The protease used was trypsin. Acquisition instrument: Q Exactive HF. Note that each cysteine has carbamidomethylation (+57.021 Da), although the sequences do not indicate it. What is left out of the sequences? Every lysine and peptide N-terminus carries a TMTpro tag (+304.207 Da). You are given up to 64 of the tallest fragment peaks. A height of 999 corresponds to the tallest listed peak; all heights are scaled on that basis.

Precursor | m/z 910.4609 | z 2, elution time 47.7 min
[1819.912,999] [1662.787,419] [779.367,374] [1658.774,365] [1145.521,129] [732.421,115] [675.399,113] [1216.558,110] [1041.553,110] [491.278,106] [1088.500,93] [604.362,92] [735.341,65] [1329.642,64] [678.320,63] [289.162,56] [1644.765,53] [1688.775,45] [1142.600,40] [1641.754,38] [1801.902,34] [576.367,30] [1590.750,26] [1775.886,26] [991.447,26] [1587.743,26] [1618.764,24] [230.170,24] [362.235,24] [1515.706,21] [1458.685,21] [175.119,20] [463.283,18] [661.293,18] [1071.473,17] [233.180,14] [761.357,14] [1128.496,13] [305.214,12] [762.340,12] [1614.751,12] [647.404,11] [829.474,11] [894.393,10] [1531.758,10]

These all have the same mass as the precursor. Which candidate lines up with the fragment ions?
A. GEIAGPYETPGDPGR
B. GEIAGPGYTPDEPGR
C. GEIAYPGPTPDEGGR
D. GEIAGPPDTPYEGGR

Final answer: D, GEIAGPPDTPYEGGR. Series b and y, matched ions: 13 for A, 13 for B, 11 for C and 20 for D.

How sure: confident, 99%
Ions assigned: {"175.119": "y1", "289.162": "y3", "305.214": "tag ion", "362.235": "b1", "463.283": "a2", "491.278": "b2", "576.367": "a3", "604.362": "b3", "647.404": "a4", "661.293": "y6-NH3", "675.399": "b4", "678.320": "y6", "732.421": "b5", "761.357": "y7-H2O", "762.340": "y7-NH3", "779.367": "y7", "829.474": "b6", "894.393": "y8", "991.447": "y9", "1041.553": "b8", "1071.473": "y10-NH3", "1088.500": "y10", "1128.496": "y11-NH3", "1142.600": "b9", "1145.521": "y11", "1216.558": "y12", "1329.642": "y13", "1458.685": "y14", "1531.758": "b12", "1819.912": "precursor"}